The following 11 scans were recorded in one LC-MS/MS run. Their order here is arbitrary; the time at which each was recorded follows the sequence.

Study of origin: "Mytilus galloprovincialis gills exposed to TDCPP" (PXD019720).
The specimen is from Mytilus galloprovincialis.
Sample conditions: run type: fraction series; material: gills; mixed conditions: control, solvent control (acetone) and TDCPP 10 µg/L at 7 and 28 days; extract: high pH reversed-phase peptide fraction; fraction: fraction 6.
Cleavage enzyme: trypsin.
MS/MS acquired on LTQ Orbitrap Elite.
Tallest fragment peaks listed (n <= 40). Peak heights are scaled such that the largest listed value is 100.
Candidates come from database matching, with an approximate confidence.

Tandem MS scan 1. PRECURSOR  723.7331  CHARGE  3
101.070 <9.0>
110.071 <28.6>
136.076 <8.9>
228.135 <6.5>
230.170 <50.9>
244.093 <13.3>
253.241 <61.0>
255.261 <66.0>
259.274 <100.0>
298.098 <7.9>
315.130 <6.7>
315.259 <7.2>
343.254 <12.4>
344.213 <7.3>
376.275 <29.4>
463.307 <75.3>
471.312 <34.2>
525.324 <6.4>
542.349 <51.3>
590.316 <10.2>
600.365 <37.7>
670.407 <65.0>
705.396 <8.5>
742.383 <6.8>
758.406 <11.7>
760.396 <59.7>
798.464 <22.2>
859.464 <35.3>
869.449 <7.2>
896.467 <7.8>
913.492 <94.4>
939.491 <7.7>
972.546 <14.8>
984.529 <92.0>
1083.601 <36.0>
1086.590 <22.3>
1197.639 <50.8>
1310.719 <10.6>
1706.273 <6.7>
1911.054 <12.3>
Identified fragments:
mz,ion
101.070,immonium Q
110.071,immonium H
228.135,internal NL
230.170,cleaved tag
244.093,internal QD
298.098,internal C(cam)H
315.130,internal QDA
315.259,a1
343.254,b1
376.275,y1
463.307,y2
471.312,b2
525.324,b3-NH3
542.349,b3
600.365,y3
670.407,b4
742.383,y4-H2O
760.396,y4
798.464,b5
859.464,y5
896.467,b6-NH3
913.492,b6
972.546,y6
984.529,b7
1083.601,b8
1086.590,y7
1197.639,b9
1310.719,b10
First choice: (tmt)-LQAQQDAVNLVC(cam)HSK(tmt) (confidence 0.99)
tR = 113.2 min

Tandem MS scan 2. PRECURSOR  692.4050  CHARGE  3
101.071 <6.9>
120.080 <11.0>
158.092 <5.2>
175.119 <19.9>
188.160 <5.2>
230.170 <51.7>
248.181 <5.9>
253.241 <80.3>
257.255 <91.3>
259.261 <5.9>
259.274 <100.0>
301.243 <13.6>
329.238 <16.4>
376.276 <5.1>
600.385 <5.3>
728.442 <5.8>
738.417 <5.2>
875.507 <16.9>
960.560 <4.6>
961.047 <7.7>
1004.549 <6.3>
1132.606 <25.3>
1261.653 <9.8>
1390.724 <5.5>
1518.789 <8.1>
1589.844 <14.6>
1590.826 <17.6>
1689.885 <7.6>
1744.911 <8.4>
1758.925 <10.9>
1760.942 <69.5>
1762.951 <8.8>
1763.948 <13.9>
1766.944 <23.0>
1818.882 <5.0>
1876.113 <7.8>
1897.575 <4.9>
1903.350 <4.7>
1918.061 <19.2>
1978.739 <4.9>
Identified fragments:
mz,ion
101.071,immonium Q
120.080,immonium F
158.092,y1-NH3
175.119,y1
230.170,cleaved tag
301.243,a1
329.238,b1
600.385,y5
728.442,y6
738.417,b9^2
875.507,y7
1004.549,y8
1132.606,y9
1261.653,y10
First choice: (tmt)-VAGK(tmt)EQEFQALQLR (confidence 0.99)
tR = 120.6 min

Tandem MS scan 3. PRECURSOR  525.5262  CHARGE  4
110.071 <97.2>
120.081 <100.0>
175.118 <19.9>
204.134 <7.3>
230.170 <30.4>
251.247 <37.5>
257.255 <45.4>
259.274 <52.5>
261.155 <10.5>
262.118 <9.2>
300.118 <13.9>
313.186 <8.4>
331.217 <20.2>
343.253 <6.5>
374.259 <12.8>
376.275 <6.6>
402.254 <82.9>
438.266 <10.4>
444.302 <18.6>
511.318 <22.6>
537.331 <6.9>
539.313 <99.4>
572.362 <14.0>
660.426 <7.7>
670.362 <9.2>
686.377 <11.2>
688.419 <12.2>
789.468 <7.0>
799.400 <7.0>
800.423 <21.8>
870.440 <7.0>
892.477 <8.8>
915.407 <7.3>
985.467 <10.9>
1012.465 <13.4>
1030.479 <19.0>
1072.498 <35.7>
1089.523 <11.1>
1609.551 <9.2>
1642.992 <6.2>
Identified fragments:
mz,ion
110.071,immonium H
120.081,immonium F
175.118,y1
230.170,cleaved tag
261.155,b3-H2O^2
262.118,internal FN
300.118,internal PSD
331.217,b1
374.259,a2
402.254,b2
444.302,y3
511.318,a3
539.313,b3
572.362,y4
670.362,y5-NH3
686.377,b4
799.400,y6-NH3
800.423,b5
870.440,y7-NH3
985.467,y8-NH3
1072.498,y9-NH3
1089.523,y9
First choice: (tmt)-TAHFNIPSDAEDQLRR (confidence 0.98)
tR = 93.4 min

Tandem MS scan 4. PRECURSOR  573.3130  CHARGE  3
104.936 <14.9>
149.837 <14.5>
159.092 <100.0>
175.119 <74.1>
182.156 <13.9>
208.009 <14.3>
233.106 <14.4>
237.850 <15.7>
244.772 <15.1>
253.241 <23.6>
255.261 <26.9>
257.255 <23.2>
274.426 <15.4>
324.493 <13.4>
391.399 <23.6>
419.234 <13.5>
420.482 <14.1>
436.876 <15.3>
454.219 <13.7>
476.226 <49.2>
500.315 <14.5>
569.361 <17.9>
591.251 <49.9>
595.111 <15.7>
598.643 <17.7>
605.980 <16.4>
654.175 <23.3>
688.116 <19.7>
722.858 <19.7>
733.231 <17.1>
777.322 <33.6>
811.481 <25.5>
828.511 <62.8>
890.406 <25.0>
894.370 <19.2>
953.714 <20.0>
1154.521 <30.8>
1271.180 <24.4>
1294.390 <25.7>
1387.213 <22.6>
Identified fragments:
mz,ion
159.092,immonium W
175.119,y1
476.226,y3
569.361,b3-NH3
591.251,y4
777.322,y5
811.481,b5-NH3
828.511,b5
890.406,y6
First choice: (tmt)-RLSIEIWDWDR (confidence 0.98)
tR = 163.3 min

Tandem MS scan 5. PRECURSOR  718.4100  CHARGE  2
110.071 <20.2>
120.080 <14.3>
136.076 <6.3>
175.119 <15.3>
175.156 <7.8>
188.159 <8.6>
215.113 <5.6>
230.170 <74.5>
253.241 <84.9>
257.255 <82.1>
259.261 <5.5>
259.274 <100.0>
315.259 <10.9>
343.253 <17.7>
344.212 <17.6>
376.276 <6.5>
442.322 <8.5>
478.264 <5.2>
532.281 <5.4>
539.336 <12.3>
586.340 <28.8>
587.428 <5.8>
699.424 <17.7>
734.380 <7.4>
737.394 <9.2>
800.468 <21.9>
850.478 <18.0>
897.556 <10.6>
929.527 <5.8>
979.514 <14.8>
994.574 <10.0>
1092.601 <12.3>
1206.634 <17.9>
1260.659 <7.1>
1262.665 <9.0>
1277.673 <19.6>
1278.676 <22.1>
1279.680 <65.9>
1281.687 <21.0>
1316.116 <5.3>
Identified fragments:
mz,ion
120.080,immonium F
175.119,y1
215.113,y2-NH3
230.170,cleaved tag
344.212,b1
586.340,b3
699.424,b4
737.394,y7
800.468,b5
850.478,y8
929.527,b6-H2O
979.514,y9
1092.601,y10
First choice: (tmt)-NLELTFSGIGR (confidence 0.99)
tR = 150.1 min

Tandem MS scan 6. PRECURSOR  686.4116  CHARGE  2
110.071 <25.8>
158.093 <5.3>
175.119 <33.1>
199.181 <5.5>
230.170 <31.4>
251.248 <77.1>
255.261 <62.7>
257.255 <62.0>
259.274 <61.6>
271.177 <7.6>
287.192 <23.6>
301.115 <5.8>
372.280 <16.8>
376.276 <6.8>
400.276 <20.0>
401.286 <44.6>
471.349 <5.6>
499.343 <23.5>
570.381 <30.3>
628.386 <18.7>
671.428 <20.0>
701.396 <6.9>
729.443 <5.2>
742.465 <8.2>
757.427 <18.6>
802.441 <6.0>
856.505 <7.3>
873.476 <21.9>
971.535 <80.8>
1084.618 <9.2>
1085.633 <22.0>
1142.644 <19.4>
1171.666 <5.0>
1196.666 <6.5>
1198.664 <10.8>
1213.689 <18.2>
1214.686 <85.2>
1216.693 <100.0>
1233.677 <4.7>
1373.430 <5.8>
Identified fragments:
mz,ion
158.093,y1-NH3
175.119,y1
230.170,cleaved tag
271.177,y2-NH3
287.192,b1
301.115,internal AND
372.280,a2
400.276,b2
401.286,y3
471.349,a3
499.343,b3
570.381,b4
671.428,b5
701.396,y6
742.465,b6
802.441,y7
856.505,b7
873.476,y8
971.535,b8
1084.618,b9
1085.633,y10
First choice: (tmt)-GLVATANDLIR (confidence 0.99)
tR = 131.5 min

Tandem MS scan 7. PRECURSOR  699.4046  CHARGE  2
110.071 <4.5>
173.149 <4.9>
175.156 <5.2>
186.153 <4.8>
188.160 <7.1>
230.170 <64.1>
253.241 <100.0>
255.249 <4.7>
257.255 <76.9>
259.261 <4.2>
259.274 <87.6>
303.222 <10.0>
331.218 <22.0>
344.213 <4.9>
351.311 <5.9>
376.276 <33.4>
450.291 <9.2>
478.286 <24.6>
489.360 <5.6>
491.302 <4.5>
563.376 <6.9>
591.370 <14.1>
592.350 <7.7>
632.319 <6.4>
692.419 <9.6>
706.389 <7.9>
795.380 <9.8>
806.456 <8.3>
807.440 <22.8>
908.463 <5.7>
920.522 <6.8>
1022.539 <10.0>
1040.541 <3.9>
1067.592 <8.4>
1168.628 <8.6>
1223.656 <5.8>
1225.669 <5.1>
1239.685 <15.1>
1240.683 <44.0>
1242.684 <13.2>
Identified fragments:
mz,ion
230.170,cleaved tag
303.222,a1
331.218,b1
376.276,y1
450.291,a2
478.286,b2
491.302,y2
563.376,a3
591.370,b3
592.350,y3
692.419,b4
706.389,y4
806.456,b5
807.440,y5
920.522,y6
1022.539,b7
1067.592,y7
First choice: (tmt)-TFITNTDK(tmt) (confidence 0.99)
tR = 96.7 min

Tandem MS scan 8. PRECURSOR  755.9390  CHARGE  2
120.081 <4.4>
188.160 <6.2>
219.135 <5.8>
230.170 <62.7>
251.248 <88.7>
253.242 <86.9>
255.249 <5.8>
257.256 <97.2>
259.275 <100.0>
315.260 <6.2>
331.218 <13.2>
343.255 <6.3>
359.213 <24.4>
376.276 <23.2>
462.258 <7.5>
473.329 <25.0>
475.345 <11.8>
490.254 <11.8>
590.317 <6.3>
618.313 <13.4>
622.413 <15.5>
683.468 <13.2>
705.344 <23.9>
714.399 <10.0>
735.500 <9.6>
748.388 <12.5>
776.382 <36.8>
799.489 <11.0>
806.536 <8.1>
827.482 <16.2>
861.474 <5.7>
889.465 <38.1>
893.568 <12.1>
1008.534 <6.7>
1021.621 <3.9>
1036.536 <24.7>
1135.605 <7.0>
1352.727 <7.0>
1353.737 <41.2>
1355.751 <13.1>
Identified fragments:
mz,ion
120.081,immonium F
230.170,cleaved tag
331.218,a1
359.213,b1
376.276,y1
462.258,a2
475.345,y2
490.254,b2
590.317,a3
618.313,b3
622.413,y3
705.344,b4
735.500,y4
748.388,a5
776.382,b5
806.536,y5
861.474,a6
889.465,b6
893.568,y6
1008.534,a7
1021.621,y7
1036.536,b7
1135.605,b8
First choice: (tmt)-EMQSALFVK(tmt) (confidence 0.99)
tR = 130.1 min

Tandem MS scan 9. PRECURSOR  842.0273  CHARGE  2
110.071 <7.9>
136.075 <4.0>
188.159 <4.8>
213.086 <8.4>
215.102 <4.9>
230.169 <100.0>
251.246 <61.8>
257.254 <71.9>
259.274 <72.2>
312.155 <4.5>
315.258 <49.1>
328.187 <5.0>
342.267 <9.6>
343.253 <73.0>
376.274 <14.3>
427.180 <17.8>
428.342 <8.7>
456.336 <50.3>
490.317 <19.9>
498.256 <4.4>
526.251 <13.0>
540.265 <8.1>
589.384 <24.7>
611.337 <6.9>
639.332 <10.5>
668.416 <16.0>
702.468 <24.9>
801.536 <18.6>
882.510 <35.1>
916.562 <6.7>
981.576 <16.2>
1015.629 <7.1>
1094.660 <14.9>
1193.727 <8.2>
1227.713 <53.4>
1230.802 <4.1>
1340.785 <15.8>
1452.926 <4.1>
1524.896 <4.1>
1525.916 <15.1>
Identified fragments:
mz,ion
213.086,internal PD
215.102,internal DV
230.169,cleaved tag
312.155,internal PDV
315.258,a1
328.187,internal DVL
343.253,b1
376.274,y1
427.180,internal PDVD
428.342,a2
456.336,b2
490.317,y2
526.251,internal PDVDV
589.384,y3
639.332,internal PDVDVL
668.416,b4
702.468,y4
801.536,y5
882.510,b6
916.562,y6
981.576,b7
1015.629,y7
1094.660,b8
1193.727,b9
1227.713,y9
1340.785,y10
First choice: (tmt)-ILPDVDVLVNK(tmt) (confidence 0.99)
tR = 184.5 min

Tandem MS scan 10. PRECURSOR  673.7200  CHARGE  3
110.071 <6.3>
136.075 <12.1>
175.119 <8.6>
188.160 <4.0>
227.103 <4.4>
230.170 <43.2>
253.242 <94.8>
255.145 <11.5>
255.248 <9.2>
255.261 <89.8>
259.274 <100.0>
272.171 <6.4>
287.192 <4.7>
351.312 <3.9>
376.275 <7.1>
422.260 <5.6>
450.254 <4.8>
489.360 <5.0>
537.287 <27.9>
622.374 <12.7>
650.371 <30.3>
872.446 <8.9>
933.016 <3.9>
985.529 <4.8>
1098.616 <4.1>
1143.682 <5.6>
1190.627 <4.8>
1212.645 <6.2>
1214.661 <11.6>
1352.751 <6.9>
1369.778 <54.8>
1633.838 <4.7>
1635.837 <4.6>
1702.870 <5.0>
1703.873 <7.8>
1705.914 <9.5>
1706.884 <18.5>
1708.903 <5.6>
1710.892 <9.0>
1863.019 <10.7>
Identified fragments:
mz,ion
136.075,immonium Y
175.119,y1
230.170,cleaved tag
255.145,y2-NH3
272.171,y2
287.192,b1
422.260,a2
450.254,b2
537.287,b3
622.374,a4
650.371,b4
872.446,internal PEC(cam)QK(tmt)
985.529,internal PEC(cam)QK(tmt)I
1143.682,y7
1352.751,y9-NH3
1369.778,y9
First choice: (tmt)-GYSIPEC(cam)QK(tmt)ILPR (confidence 0.99)
tR = 114.4 min

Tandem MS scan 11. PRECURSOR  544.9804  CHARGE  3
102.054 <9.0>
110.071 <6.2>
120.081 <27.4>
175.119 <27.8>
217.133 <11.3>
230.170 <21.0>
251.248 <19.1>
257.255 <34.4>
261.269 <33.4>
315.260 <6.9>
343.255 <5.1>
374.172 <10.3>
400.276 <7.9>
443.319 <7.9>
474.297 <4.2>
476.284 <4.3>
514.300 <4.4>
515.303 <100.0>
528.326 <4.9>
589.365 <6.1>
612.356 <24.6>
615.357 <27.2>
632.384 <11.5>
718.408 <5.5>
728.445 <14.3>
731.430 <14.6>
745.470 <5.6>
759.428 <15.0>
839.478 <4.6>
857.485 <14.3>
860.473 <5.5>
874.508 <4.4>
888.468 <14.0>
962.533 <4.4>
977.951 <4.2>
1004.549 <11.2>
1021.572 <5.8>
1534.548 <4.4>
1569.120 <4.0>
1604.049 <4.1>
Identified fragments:
mz,ion
102.054,immonium E
120.081,immonium F
175.119,y1
230.170,cleaved tag
315.260,a1
343.255,b1
374.172,internal PFE
400.276,b2
515.303,b3
528.326,y4-NH3
612.356,b4
615.357,y5-NH3
632.384,y5
728.445,y6-NH3
731.430,a5
745.470,y6
759.428,b5
857.485,y7-NH3
860.473,a6
874.508,y7
888.468,b6
1004.549,y8-NH3
1021.572,y8
First choice: (tmt)-IGDPFEISTLRR (confidence 0.99)
tR = 132.2 min